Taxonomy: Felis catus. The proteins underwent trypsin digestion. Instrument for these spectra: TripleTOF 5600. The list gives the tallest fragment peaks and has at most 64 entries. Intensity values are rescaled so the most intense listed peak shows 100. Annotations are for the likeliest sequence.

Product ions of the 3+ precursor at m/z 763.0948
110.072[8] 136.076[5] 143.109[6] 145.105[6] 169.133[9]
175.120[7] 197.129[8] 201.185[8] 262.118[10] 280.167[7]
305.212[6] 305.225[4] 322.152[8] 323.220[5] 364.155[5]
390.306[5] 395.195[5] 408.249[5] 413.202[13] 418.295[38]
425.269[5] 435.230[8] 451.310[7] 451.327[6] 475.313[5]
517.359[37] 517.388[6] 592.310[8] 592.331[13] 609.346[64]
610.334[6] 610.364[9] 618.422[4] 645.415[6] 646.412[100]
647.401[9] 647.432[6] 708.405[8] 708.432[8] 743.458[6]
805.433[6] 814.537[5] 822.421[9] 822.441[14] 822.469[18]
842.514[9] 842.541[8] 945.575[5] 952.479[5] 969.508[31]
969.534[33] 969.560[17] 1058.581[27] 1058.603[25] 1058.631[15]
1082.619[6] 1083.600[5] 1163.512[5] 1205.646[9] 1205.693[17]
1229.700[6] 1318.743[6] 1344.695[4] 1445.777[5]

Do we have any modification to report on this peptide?
Yes, the peptide has an iTRAQ 8-plex tag on the N-terminus.

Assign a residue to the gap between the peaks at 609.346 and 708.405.
Observed difference: 99.059. Matching residue: valine (V). Residue mass: 99.068.

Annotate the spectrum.
175.120  y1
425.269  y3
609.346  y5
708.405  y6
822.469  y7
969.534  y8
1082.619  y9
1229.700  y10
1344.695  y11
1445.777  y12
418.295  b1
517.359  b2
646.412  b3
743.458  b4
842.541  b5
1058.603  b7
1205.693  b8
1318.743  b9
592.310  y5-NH3
805.433  y7-NH3
390.306  a1
618.422  a3
814.537  a5
169.133  internal PV-CO
197.129  internal PV
322.152  internal PSH
364.155  internal TDF
110.072  imm H
305.212  whole tag

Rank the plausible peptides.
[iTRAQ8plex]-LVEPVTDFLFNVPSHIR
ID confidence: 0.99
Also possible: none close